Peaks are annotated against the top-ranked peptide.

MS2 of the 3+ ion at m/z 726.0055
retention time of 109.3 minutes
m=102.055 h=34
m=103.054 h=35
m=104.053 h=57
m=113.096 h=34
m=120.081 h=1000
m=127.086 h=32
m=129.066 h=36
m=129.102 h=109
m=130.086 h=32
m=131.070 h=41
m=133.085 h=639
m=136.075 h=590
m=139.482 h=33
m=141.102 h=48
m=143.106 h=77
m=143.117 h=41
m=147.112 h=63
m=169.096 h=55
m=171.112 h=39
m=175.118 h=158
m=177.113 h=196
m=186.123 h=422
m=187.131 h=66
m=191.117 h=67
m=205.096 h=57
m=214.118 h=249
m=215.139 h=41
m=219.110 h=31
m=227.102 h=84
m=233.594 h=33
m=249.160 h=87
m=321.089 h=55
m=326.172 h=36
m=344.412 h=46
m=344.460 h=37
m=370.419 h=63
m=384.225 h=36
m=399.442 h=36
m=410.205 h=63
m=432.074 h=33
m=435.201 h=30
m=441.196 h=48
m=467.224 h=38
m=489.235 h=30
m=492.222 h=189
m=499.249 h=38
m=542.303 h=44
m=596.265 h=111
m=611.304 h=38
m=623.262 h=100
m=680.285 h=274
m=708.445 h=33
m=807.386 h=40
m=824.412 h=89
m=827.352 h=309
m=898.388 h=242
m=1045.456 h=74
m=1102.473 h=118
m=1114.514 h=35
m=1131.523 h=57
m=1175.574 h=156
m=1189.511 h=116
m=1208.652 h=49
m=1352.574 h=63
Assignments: 175.118 (y(1) +R), 435.201 (y(3) +ME), 492.222 (y(4) +G), 623.262 (y(5) +M), 680.285 (y(6) +G), 827.352 (y(7) +F), 898.388 (y(8) +A), 1045.456 (y(9) +F), 1102.473 (y(10) +G), 1189.511 (y(11) +S), 1352.574 (y(12) +Y), 214.118 (b(2) +NV), 384.225 (b(4) +GI), 499.249 (b(5) +D), 824.412 (b(8) +PEV), 1131.523 (b(11) +YSG), 807.386 (b(8)-NH3), 186.123 (a(2)), 143.117 (int GI-CO), 171.112 (int GI), 191.117 (int FA-CO), 205.096 (int GF), 219.110 (int FA), 227.102 (int PE), 326.172 (int IDP), 441.196 (int DPEV), 489.235 (int PEVY), 102.055 (E immonium), 104.053 (M immonium), 120.081 (F immonium), 136.075 (Y immonium)
Candidates, best first:
1) NVGIDPEVYSGFAFGMGMER (fairly confident, 90%)
Modifications: none
Monoisotopic mass: 2174.9765 Da
Precursor error: +8.3 ppm
Explained intensity: 65%
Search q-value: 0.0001
Source protein: Phenylalanine--tRNA ligase alpha subunit (pheS, P67037)
Location: 282-301
Precursor neutral mass: 2174.995 Da

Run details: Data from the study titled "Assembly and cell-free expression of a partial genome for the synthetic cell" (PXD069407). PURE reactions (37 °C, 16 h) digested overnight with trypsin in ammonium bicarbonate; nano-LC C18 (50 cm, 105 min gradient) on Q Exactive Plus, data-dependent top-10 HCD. Proteolysis: trypsin.